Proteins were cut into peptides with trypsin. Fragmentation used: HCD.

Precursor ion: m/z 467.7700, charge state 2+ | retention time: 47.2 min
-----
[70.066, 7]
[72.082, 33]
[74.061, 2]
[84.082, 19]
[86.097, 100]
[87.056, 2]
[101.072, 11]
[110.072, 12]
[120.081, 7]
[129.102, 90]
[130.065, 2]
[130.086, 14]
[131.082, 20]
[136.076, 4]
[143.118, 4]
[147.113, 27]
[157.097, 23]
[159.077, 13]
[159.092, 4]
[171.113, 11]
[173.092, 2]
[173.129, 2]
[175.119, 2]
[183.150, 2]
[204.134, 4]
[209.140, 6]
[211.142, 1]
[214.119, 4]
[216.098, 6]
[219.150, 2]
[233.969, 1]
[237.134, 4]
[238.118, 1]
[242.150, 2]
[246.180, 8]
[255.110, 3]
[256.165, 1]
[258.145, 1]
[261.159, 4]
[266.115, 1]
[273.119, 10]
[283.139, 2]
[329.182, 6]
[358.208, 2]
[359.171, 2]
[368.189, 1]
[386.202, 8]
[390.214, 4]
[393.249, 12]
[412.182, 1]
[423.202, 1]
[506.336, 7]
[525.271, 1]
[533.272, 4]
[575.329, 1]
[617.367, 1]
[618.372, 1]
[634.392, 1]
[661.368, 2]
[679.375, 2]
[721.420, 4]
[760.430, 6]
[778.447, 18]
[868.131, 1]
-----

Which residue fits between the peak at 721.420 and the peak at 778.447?
Measured gap 57.027 versus residue mass 57.021: a match to glycine (G).

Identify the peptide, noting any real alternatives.
[+43.0058]-LGSQIFVK
Probability: 99%
Alternative assignments: nothing close

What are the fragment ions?
72.082 -> V immonium | 84.082 -> K-NH3 immonium | 86.097 -> L/I immonium | 101.072 -> Q immonium | 120.081 -> F immonium | 129.102 -> a1 | 130.086 -> y1-NH3 | 147.113 -> y1 | 157.097 -> b1 | 214.119 -> b2 | 216.098 -> internal SQ | 242.150 -> internal QI | 246.180 -> y2 | 255.110 -> internal GSQ-H2O | 261.159 -> internal IF | 273.119 -> internal GSQ | 283.139 -> b3-H2O | 329.182 -> internal SQI | 386.202 -> internal GSQI | 393.249 -> y3 | 412.182 -> b4-NH3 | 506.336 -> y4 | 525.271 -> b5-NH3 | 617.367 -> y5-NH3 | 634.392 -> y5 | 721.420 -> y6 | 760.430 -> y7-H2O | 778.447 -> y7

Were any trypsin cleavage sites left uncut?
Zero missed sites.

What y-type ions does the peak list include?
y1, y2, y3, y4, y5, y6 and y7.

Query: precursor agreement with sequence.
The theoretical m/z is 467.7715, which gives an error of -3.1 ppm.

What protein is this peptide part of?
Tight junction protein 2 (TJP2, Q9UDY2), residues 323 to 330.